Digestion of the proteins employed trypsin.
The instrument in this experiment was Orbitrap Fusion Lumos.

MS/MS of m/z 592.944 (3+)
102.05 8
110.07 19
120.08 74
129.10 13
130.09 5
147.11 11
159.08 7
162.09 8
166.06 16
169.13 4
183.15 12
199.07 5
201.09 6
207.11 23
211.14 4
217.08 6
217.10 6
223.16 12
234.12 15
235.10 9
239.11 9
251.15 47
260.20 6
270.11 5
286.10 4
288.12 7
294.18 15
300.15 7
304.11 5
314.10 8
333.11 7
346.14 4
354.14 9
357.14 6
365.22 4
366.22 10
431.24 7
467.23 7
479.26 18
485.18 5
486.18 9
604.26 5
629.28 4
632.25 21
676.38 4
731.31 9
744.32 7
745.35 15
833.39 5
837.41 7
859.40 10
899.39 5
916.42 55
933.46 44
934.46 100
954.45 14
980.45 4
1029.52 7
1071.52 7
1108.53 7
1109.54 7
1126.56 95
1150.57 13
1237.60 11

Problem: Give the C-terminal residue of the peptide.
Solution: Lysine [K].

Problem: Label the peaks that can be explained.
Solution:
147.11,y1
294.18,y2
431.24,y3
745.35,y6
859.40,y7
916.42,y8
1029.52,y9
1126.56,y10
235.10,b2
129.10,y1-H2O
130.09,y1-NH3
1109.54,y10-NH3
1237.60,y11-H2O
217.10,b2-H2O
346.14,b3-H2O
207.11,a2
159.08,int(SA)
183.15,int(PL-CO)
199.07,int(SE-H2O)
201.09,int(AE)
211.14,int(PL)
217.08,int(SE)
270.11,int(ESA-H2O)
286.10,int(SES-H2O)
288.12,int(ESA)
304.11,int(SES)
102.05,immonium E
110.07,immonium H
120.08,immonium F

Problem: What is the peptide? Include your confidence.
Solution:
1. FSESAEPLGNGEQHFK, probability 0.99

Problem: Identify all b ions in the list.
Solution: b2.

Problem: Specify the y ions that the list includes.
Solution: y1, y2, y3, y6, y7, y8, y9 and y10.